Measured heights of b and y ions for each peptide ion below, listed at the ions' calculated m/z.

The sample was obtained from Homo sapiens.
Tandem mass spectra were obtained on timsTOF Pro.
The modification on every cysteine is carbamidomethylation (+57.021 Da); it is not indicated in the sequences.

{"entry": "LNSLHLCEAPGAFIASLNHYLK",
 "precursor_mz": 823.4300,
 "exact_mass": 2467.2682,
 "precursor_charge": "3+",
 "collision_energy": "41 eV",
 "moz": [260.1969, 315.1663, 419.7156, 423.2602, 437.7427, 473.2613, 484.2369, 519.7555, 529.8033, 560.3191, 565.3093, 568.2819, 596.7926, 603.3375, 632.3112, 638.8561, 667.3668, 674.3621, 678.3933, 705.8453, 715.8932, 751.4117, 762.3874, 787.4461, 797.9059, 815.9330, 838.4240, 874.4781, 945.5153, 952.4904, 967.4666, 1021.0198, 1038.5037, 1058.5994, 1161.5886, 1178.0994, 1192.5779, 1205.6677, 1263.6150, 1333.7263, 1410.6835],
 "ab": [21, 55, 55, 41, 100, 75, 54, 38, 35, 23, 19, 47, 70, 19, 95, 22, 25, 77, 15, 9, 31, 35, 46, 32, 26, 42, 33, 36, 89, 32, 20, 46, 42, 49, 38, 7, 9, 21, 16, 8, 15],
 "assignment": ["y2", "b3", "b7²⁺", "y3", "y7²⁺", "y8²⁺", "b8²⁺", "b9²⁺", "y9²⁺", "y4", "b5", "b10²⁺", "b11²⁺", "y10²⁺", "b12²⁺", "y11²⁺", "y12²⁺", "y5", "b6", "b13²⁺", "y13²⁺", "y14²⁺", "b14²⁺", "y6", "b15²⁺", "y15²⁺", "b7", "y7", "y8", "y17²⁺", "b8", "y18²⁺", "b9", "y9", "b21²⁺", "y21²⁺", "b11", "y10", "b12", "y12", "b13"]}

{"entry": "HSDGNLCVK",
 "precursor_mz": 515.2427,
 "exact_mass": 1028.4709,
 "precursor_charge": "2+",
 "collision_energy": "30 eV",
 "moz": [225.0982, 340.1252, 397.1466, 406.2119, 511.1895, 519.2960, 624.2736, 633.3389, 690.3604, 784.3043, 805.3873, 883.3727, 892.4193],
 "ab": [30, 36, 53, 38, 79, 32, 100, 23, 8, 38, 8, 19, 34],
 "assignment": ["b2", "b3", "b4", "y3", "b5", "y4", "b6", "y5", "y6", "b7", "y7", "b8", "y8"]}

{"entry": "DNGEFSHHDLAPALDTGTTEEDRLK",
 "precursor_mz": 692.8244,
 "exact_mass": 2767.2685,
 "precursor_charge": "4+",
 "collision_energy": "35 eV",
 "moz": [287.0986, 416.1412, 416.2980, 445.7325, 496.2564, 520.1968, 524.7671, 531.3250, 575.2910, 576.7389, 612.2574, 632.8044, 660.3675, 660.7838, 689.3464, 696.3024, 724.8650, 752.8444, 773.3914, 787.3005, 789.4101, 808.9099, 810.3578, 890.4578, 991.5055, 1048.5270, 1149.5746, 1152.4705, 1223.5076, 1264.6016, 1391.5974, 1448.7228],
 "ab": [59, 22, 17, 98, 40, 60, 85, 33, 69, 11, 80, 45, 43, 36, 35, 51, 100, 19, 27, 28, 34, 39, 44, 94, 36, 25, 43, 12, 36, 18, 21, 23],
 "assignment": ["b3", "b4", "y3", "y7²⁺", "y8²⁺", "b9²⁺", "y9²⁺", "y4", "y10²⁺", "b10²⁺", "b11²⁺", "y11²⁺", "y5", "b12²⁺", "y12²⁺", "b13²⁺", "y13²⁺", "b14²⁺", "y14²⁺", "b7", "y6", "y15²⁺", "b15²⁺", "y7", "y8", "y9", "y10", "b10", "b11", "y11", "b13", "y13"]}

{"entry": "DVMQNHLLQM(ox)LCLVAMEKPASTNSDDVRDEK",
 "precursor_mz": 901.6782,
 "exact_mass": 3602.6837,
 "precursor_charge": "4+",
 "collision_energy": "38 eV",
 "moz": [215.1026, 276.1554, 381.1931, 474.2017, 539.2440, 540.2687, 588.2446, 613.7864, 646.3519, 670.3285, 717.3288, 750.3438, 761.3788, 781.3763, 838.3876, 845.8976, 856.4200, 876.4058, 891.9386, 911.4178, 946.9363, 951.4717, 963.4378, 996.4706, 1053.0126, 1079.5303, 1133.0280, 1134.5540, 1189.5699, 1263.0876, 1327.1169, 1339.6497],
 "ab": [57, 30, 60, 22, 39, 100, 39, 69, 46, 48, 56, 72, 40, 47, 26, 11, 43, 10, 38, 83, 26, 57, 25, 74, 54, 10, 10, 54, 14, 11, 34, 10],
 "assignment": ["b2", "y2", "y6²⁺", "b4", "y9²⁺", "b9²⁺", "b5", "b10²⁺", "y5", "b11²⁺", "y13²⁺", "b12²⁺", "y6", "y14²⁺", "b7", "y15²⁺", "b14²⁺", "y7", "b15²⁺", "y16²⁺", "y17²⁺", "b8", "y8", "y18²⁺", "y19²⁺", "b9", "y20²⁺", "b19²⁺", "y21²⁺", "y22²⁺", "y23²⁺", "b11"]}

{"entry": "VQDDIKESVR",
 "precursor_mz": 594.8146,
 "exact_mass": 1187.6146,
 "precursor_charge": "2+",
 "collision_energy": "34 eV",
 "moz": [228.1343, 343.1612, 361.2194, 458.1881, 490.2620, 571.2722, 618.3569, 731.4410, 828.4098, 846.4680, 961.4949, 1089.5535],
 "ab": [34, 42, 69, 29, 88, 17, 82, 47, 20, 59, 100, 32],
 "assignment": ["b2", "b3", "y3", "b4", "y4", "b5", "y5", "y6", "b7", "y7", "y8", "y9"]}

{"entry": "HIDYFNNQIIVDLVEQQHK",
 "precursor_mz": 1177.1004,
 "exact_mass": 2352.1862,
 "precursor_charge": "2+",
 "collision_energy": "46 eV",
 "moz": [251.1503, 284.1717, 366.1772, 529.2405, 540.2889, 669.3315, 676.3090, 768.3999, 790.3519, 881.4839, 996.5109, 1032.4534, 1145.5375, 1258.6215, 1321.7474, 1357.6899],
 "ab": [70, 100, 32, 87, 33, 89, 13, 34, 39, 51, 39, 13, 17, 67, 29, 13],
 "assignment": ["b2", "y2", "b3", "b4", "y4", "y5", "b5", "y6", "b6", "y7", "y8", "b8", "b9", "b10", "y11", "b11"]}

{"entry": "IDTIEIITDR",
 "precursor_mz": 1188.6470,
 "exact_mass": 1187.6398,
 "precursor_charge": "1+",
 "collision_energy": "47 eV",
 "moz": [572.2926, 617.3617, 798.4608, 899.5084, 960.5360],
 "ab": [47, 100, 89, 96, 81],
 "assignment": ["b5", "y5", "b7", "b8", "y8"]}

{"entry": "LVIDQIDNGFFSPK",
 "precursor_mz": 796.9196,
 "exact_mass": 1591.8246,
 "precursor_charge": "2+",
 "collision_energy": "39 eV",
 "moz": [213.1598, 244.1656, 326.2438, 331.1976, 441.2708, 478.2660, 569.3293, 625.3344, 682.3559, 682.4134, 796.3988, 797.4404, 911.4258, 911.4833, 1024.5098, 1115.5731, 1152.5684, 1267.5953, 1380.6794],
 "ab": [59, 100, 32, 49, 34, 36, 9, 58, 17, 61, 47, 45, 92, 10, 71, 22, 22, 22, 28],
 "assignment": ["b2", "y2", "b3", "y3", "b4", "y4", "b5", "y5", "y6", "b6", "y7", "b7", "y8", "b8", "y9", "b10", "y10", "y11", "y12"]}

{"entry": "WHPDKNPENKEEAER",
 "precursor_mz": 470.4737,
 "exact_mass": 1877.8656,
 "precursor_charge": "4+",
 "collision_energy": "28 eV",
 "moz": [324.1455, 375.1987, 389.6852, 421.1983, 438.2116, 438.2145, 502.7329, 502.7358, 504.2412, 536.2252, 551.2622, 608.2836, 633.2839, 664.3202, 672.3311, 729.8446, 761.3788, 778.3631, 875.4158, 875.4218, 1004.4584, 1004.4644, 1101.5171],
 "ab": [52, 34, 18, 16, 5, 23, 24, 44, 55, 27, 100, 29, 42, 25, 28, 31, 28, 5, 30, 52, 24, 14, 13],
 "assignment": ["b2", "y3", "b6²⁺", "b3", "b7²⁺", "y7²⁺", "b8²⁺", "y8²⁺", "y4", "b4", "y9²⁺", "y10²⁺", "y5", "b5", "y11²⁺", "y12²⁺", "y6", "b6", "b7", "y7", "b8", "y8", "y9"]}

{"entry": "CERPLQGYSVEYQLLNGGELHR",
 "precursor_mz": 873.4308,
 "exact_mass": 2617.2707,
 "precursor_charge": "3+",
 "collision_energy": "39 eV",
 "moz": [290.0805, 312.1779, 391.6988, 425.2619, 446.1816, 448.2408, 502.7346, 504.7829, 546.2505, 554.3045, 568.8122, 595.7848, 611.3260, 650.3439, 656.3185, 660.3061, 668.3475, 714.8651, 741.8377, 782.3904, 784.3770, 805.8670, 841.3985, 862.4091, 895.4744, 918.9511, 1004.4619, 1004.4833, 1008.5585, 1091.4939, 1136.6171, 1190.5623, 1299.6804, 1319.6049, 1482.6682],
 "ab": [20, 43, 80, 11, 34, 62, 53, 37, 81, 24, 21, 41, 54, 19, 36, 77, 47, 37, 40, 100, 57, 77, 16, 49, 80, 19, 33, 8, 38, 23, 32, 50, 22, 8, 8],
 "assignment": ["b2", "y2", "y7²⁺", "y3", "b3", "y8²⁺", "b8²⁺", "y9²⁺", "b9²⁺", "y4", "y10²⁺", "b10²⁺", "y5", "y11²⁺", "b5", "b11²⁺", "y6", "y12²⁺", "b12²⁺", "y7", "b6", "b13²⁺", "b7", "b14²⁺", "y8", "b15²⁺", "b8", "b17²⁺", "y9", "b9", "y10", "b10", "y11", "b11", "b12"]}

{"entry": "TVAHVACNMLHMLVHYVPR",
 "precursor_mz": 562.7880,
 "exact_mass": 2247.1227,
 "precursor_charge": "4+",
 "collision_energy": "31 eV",
 "moz": [272.1717, 336.1848, 371.2401, 409.2194, 508.2878, 534.3035, 549.2651, 576.3108, 579.3250, 617.7946, 671.3624, 683.3149, 698.3730, 739.3556, 770.4308, 835.4099, 870.9284, 883.5148, 984.4390, 1097.5231],
 "ab": [40, 61, 20, 20, 54, 66, 30, 100, 8, 51, 77, 20, 35, 69, 41, 30, 17, 18, 9, 17],
 "assignment": ["y2", "y5²⁺", "y3", "b4", "b5", "y4", "b10²⁺", "y9²⁺", "b6", "b11²⁺", "y5", "b12²⁺", "y11²⁺", "b7", "y6", "y13²⁺", "y14²⁺", "y7", "b9", "b10"]}

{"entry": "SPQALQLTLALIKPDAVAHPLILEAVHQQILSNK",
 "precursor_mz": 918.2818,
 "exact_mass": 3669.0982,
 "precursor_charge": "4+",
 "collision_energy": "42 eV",
 "moz": [313.1506, 384.1878, 461.2718, 497.2718, 533.8038, 569.3224, 625.3304, 702.4145, 737.9532, 851.9962, 920.5256, 952.5462, 1023.5833, 1098.6104, 1136.6674, 1147.1368],
 "ab": [99, 87, 38, 52, 59, 100, 46, 45, 14, 71, 41, 67, 16, 97, 80, 36],
 "assignment": ["b3", "b4", "y4", "b5", "y9²⁺", "y10²⁺", "b6", "y6", "b14²⁺", "y15²⁺", "y16²⁺", "b9", "b10", "y20²⁺", "b11", "y21²⁺"]}

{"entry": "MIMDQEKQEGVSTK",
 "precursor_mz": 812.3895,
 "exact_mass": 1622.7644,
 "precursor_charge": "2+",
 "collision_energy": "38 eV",
 "moz": [245.1318, 248.1605, 335.1925, 376.1723, 434.2609, 491.1992, 491.2824, 619.2578, 620.3250, 748.3004, 748.3835, 876.3954, 876.4785, 1133.4966, 1133.5797, 1248.6067],
 "ab": [65, 100, 39, 35, 27, 52, 29, 27, 13, 22, 47, 28, 11, 11, 10, 11],
 "assignment": ["b2", "y2", "y3", "b3", "y4", "b4", "y5", "b5", "y6", "b6", "y7", "b7", "y8", "b9", "y10", "y11"]}